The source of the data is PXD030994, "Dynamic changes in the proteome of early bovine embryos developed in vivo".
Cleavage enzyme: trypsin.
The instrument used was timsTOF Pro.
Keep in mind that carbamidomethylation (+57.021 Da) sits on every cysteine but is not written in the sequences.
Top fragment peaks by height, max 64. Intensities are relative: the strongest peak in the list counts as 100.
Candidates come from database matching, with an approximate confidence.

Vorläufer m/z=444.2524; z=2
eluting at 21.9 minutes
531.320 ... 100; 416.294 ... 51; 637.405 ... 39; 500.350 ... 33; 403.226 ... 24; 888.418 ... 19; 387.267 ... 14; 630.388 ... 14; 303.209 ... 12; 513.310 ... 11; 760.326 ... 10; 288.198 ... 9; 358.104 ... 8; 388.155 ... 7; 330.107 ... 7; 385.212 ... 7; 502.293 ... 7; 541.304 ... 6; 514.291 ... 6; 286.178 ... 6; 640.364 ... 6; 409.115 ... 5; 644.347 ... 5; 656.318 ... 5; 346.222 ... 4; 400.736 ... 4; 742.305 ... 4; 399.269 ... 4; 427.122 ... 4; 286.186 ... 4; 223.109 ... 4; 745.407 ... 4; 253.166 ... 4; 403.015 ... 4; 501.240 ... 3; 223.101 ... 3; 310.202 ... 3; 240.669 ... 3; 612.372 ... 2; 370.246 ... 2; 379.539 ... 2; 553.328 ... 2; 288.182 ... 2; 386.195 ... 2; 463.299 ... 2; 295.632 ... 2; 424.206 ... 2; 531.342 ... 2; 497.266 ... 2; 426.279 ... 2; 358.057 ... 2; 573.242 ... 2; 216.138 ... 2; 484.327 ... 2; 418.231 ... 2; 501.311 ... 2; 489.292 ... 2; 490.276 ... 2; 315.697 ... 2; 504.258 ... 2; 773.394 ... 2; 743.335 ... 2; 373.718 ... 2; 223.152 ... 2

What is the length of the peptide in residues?
Length: 7 residues.

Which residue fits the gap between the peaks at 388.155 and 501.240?
The step is 113.085; leucine or isoleucine (L/I) has residue mass 113.084 and matches it.

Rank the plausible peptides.
* SYHLLVR, probability 95%

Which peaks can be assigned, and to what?
223.101 a2; 370.246 y3-NH3; 387.267 y3; 388.155 b3; 400.736 y6 2+; 463.299 internal-HLLV; 500.350 y4; 501.240 b4; 637.405 y5